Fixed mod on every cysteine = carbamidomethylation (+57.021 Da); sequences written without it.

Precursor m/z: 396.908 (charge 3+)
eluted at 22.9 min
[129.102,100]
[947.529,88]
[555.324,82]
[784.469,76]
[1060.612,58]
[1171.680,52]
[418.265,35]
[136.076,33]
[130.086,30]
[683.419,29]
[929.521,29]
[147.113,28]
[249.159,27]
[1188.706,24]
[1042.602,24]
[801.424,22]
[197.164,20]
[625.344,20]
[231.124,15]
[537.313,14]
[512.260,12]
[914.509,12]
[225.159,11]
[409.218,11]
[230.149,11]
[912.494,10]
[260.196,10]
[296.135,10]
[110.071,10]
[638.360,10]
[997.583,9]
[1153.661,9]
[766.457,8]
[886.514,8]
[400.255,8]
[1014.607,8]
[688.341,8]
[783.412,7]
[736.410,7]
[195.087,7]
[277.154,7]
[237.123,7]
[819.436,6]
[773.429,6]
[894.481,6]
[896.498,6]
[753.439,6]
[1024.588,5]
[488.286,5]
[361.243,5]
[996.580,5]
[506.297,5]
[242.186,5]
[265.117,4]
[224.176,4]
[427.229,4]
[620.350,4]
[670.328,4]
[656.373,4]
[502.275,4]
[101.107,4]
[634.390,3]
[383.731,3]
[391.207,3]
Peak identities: a1 101.107; imm H 110.071; y1-H2O 129.102; y1-NH3 130.086; imm Y 136.076; y1 147.113; int(HG) 195.087; b2-H2O 224.176; b2-NH3 225.159; int(TK) 230.149; int(YT-CO) 237.123; b2 242.186; int(LY-CO) 249.159; y2 260.196; int(YT) 265.117; int(LY) 277.154; int(HGT) 296.135; y3 361.243; y7-H2O++ 383.731; y4-H2O 400.255; int(HGTL) 409.218; y4 418.265; b4-H2O 488.286; b4 506.297; y5-H2O 537.313; y5 555.324; b5 634.390; y6 683.419; b6-H2O 753.439; y7-H2O 766.457; y7 784.469; b8-NH3 912.494; b8 929.521; y8 947.529; a9 1014.607; b9-H2O 1024.588; b9 1042.602; y9 1060.612; precursor 1188.706
Peptide call: KLYTKHGTLK
Certainty: 99%
Other contenders: -
Formula: C55H93N15O14
Cleavages seen: 9 of 9
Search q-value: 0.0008
Residues the ladder does not order: none

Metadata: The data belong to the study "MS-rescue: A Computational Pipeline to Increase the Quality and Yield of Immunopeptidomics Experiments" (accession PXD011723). Biological source: Homo sapiens. Sample details: strain: Jurkat; material: cells; health: T-cell acute lymphoblastic leukemia; treatment: lysis with sodium deoxycholate; dose: 0.25% (w/v); extract: HLA class I immunoprecipitation (W6/32); fraction: pooled even fractions. These peptides were analyzed without prior protease digestion. Acquisition was done on Orbitrap Fusion Lumos.